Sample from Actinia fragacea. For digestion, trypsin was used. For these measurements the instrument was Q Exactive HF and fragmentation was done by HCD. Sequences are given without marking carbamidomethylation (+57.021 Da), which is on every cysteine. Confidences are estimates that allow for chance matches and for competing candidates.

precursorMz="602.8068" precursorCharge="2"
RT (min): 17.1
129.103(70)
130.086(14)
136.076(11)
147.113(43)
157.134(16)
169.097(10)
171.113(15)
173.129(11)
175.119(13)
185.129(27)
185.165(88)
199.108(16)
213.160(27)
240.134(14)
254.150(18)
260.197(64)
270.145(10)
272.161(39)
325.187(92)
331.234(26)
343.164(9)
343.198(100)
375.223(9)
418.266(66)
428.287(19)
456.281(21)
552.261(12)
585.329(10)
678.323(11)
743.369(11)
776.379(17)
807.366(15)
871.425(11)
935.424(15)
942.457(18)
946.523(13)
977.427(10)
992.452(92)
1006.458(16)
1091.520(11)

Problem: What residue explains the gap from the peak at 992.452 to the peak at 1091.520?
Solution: Between the peaks lies a gap of 99.068, matching valine (V), for which the residue mass is 99.068.

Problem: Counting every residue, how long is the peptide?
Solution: Residue count: 11.

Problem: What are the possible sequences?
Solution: IVSENAEESVK
Confidence: confident
Close rivals: none

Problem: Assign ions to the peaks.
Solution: 147.113 y1 +K, 776.379 y7, 992.452 y9 +SE, 1091.520 y10 +V, 213.160 b2 +IV, 129.103 y1-H2O, 130.086 y1-NH3, 185.165 a2